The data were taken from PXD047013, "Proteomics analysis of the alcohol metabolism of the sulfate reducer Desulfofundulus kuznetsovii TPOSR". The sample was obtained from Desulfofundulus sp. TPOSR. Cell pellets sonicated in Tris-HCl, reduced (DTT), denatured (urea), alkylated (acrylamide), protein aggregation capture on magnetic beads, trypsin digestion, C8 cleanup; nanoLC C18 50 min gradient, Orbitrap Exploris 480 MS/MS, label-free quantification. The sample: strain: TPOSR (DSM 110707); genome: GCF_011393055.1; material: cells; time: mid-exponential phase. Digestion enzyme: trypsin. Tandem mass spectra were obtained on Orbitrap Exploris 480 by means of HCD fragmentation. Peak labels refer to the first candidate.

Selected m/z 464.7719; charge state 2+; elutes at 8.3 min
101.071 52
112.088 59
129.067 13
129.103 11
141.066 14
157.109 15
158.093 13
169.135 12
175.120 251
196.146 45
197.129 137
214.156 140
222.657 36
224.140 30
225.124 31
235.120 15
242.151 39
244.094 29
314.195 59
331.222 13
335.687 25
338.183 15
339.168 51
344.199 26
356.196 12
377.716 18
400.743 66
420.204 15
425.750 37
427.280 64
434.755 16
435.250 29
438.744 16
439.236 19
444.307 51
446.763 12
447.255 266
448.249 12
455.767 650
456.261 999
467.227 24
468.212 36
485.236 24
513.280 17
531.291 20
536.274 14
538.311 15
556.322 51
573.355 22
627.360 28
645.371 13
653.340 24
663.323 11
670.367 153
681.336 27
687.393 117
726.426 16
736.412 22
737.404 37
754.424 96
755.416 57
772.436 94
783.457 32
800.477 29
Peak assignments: {"175.120": "y1 +R", "331.222": "y2 +R", "444.307": "y3 +I", "573.355": "y4 +E", "687.393": "y5 +N", "344.199": "y5^2+", "800.477": "y6 +L", "400.743": "y6^2+", "242.151": "b2 +QL", "356.196": "b3 +N", "485.236": "b4 +E", "754.424": "b6 +IR", "377.716": "b6^2+", "157.109": "y1-18", "158.093": "y1-17", "314.195": "y2-17", "427.280": "y3-17", "556.322": "y4-17", "670.367": "y5-17", "335.687": "y5-17^2+", "783.457": "y6-17", "224.140": "b2-18", "225.124": "b2-17", "338.183": "b3-18", "339.168": "b3-17", "467.227": "b4-18", "468.212": "b4-17", "736.412": "b6-18", "737.404": "b6-17", "101.071": "a1", "214.156": "a2", "726.426": "a6", "455.767": "prec-18^2+", "456.261": "prec-17^2+", "244.094": "int(NE)", "513.280": "int(NEIR)", "112.088": "immonium R-17"}
Potential peptides:
1. QLNEIRR 99%
Modified residues: none
Chemical formula: C38H69N15O12
Precursor error: +4.6 ppm
Intensity explained: 77%
Bond coverage: 6 of 6
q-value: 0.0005